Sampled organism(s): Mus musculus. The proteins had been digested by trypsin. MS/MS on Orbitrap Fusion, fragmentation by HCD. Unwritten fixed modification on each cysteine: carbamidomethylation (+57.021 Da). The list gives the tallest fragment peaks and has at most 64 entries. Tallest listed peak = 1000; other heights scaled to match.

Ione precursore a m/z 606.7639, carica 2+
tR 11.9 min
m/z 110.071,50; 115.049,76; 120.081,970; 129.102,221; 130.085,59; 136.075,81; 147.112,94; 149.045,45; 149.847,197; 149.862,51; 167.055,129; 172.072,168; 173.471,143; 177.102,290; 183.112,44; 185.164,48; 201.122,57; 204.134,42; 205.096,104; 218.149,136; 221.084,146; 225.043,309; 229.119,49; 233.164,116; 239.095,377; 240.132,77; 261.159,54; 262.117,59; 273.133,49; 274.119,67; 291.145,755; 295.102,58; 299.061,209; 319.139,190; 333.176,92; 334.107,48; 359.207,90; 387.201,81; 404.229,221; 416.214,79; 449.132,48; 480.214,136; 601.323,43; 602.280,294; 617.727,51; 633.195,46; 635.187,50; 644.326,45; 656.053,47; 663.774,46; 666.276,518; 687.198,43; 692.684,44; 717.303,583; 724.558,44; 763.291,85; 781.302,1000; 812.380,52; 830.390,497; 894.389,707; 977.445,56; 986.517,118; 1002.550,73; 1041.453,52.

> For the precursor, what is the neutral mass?
Result 1211.513 Da; calc: (m/z − 1.00728) × 2.

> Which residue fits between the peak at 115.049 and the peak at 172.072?
The gap equals 57.023 and corresponds to glycine (G), which has a residue mass of 57.021.

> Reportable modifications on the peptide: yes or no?
Yes: oxidation on M9.

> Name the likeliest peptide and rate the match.
GGGFLDGEM[Oxidation]DAK, 0.99

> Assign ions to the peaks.
781.302 → y7
120.081 → F immonium
291.145 → a4
894.389 → y8
717.303 → y7-CH4SO
666.276 → y6
830.390 → y8-CH4SO
602.280 → y6-CH4SO
177.102 → GF-CO internal
129.102 → y1-H2O
319.139 → b4
172.072 → b3
480.214 → y4
218.149 → y2
233.164 → FL-CO internal
205.096 → GF internal
147.112 → y1
333.176 → y3
763.291 → y7-H2O
416.214 → y4-CH4SO
115.049 → b2
130.085 → y1-NH3
262.117 → GGF internal
201.122 → y2-NH3
261.159 → FL internal
1041.453 → y9
229.119 → LD internal
334.107 → GEM[Oxidation] internal
449.132 → DGEM[Oxidation] internal

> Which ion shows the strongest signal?
For m/z 781.302, the assignment is y7: the last 7 residues (DGEMDAK), charge 1+.

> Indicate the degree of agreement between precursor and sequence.
The computed m/z is 606.7637; the error is therefore +0.3 ppm.

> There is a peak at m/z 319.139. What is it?
m/z 319.139 corresponds to b4, i.e. the first 4 residues (GGGF), charge 1+.